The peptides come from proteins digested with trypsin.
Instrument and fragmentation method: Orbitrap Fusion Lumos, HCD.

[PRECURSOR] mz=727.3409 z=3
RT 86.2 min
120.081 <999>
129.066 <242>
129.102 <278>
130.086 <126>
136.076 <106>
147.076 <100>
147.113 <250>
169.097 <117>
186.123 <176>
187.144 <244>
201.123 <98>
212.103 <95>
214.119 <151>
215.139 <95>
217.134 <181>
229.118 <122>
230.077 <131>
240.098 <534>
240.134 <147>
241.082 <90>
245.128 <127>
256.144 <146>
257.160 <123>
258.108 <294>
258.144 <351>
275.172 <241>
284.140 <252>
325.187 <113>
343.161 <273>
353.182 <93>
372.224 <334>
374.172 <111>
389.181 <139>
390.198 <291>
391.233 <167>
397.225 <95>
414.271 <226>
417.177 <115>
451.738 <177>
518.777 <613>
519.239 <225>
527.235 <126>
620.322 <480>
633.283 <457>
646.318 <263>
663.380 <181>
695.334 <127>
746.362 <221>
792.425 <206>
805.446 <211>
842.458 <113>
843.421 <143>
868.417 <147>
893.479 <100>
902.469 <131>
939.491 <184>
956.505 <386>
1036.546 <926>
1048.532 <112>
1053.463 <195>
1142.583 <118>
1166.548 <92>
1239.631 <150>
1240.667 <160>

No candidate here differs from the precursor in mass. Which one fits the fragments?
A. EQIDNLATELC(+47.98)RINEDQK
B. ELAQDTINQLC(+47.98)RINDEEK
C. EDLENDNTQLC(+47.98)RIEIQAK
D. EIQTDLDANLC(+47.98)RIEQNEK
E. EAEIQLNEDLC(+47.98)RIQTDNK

A, i.e. EQIDNLATELC(+47.98)RINEDQK.

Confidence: 0.90
Peak labels:
m/z 129.102: y1-H2O
m/z 130.086: y1-NH3
m/z 147.113: y1
m/z 240.098: b2-H2O
m/z 241.082: b2-NH3
m/z 257.160: y2-H2O
m/z 258.108: b2
m/z 258.144: y2-NH3
m/z 275.172: y2
m/z 343.161: IDN internal
m/z 353.182: b3-H2O
m/z 390.198: y3
m/z 451.738: y7(2+)
m/z 519.239: y4
m/z 527.235: y8(2+)
m/z 633.283: y5
m/z 695.334: b6-H2O
m/z 746.362: y6
m/z 902.469: y7
m/z 1053.463: y8
m/z 1166.548: y9